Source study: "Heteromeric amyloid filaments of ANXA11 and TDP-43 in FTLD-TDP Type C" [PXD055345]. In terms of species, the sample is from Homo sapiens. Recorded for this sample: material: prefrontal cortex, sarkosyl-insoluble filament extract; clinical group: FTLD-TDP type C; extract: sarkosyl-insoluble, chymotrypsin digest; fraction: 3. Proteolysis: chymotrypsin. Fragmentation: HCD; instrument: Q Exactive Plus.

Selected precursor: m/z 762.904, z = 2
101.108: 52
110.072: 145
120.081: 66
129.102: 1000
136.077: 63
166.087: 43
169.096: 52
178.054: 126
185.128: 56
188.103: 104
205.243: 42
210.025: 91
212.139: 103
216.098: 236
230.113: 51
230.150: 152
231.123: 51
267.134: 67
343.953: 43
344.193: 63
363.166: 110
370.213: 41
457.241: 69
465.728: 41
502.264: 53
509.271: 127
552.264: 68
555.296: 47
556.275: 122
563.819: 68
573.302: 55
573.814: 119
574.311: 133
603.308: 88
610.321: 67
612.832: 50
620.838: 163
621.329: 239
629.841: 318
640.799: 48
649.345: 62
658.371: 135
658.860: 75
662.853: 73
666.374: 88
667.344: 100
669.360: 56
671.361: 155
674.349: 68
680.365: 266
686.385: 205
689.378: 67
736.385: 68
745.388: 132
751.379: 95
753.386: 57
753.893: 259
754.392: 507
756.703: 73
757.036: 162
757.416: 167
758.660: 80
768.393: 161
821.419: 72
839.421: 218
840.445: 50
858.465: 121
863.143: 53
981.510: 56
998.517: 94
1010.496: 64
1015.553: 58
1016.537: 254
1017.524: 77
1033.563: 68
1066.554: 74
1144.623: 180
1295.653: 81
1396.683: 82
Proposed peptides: {"KTTQNIATGTKNTF": 0.99}
Chemical formula: C65H109N19O23; Protein match: Perilipin-4 (PLIN4, Q96Q06); Organism: Homo sapiens; Neutral mass: 1523.793 Da
Explained peaks: 166.087 y1 | 267.134 y2 | 509.271 y4 | 610.321 y5 | 667.344 y6 | 768.393 y7 | 839.421 y8 | 1066.554 y10 | 1295.653 y12 | 1396.683 y13 | 230.150 b2 | 573.302 b5 | 686.385 b6 | 757.416 b7 | 858.465 b8 | 1016.537 b10 | 1144.623 b11 | 629.841 b12 2+ | 680.365 b13 2+ | 363.166 y3-H2O | 821.419 y8-H2O | 212.139 b2-H2O | 555.296 b5-H2O | 556.275 b5-NH3 | 669.360 b6-NH3 | 370.213 b7-H2O 2+ | 840.445 b8-H2O | 998.517 b10-H2O | 563.819 b11-H2O 2+ | 620.838 b12-H2O 2+ | 621.329 b12-NH3 2+ | 671.361 b13-H2O 2+ | 101.108 a1 | 753.893 precursor-H2O 2+ | 754.392 precursor-NH3 2+ | 185.128 internal IA | 188.103 internal NT-CO | 216.098 internal NT | 230.113 internal TQ | 344.193 internal TKN | 457.241 internal TQNI | 120.081 imm. F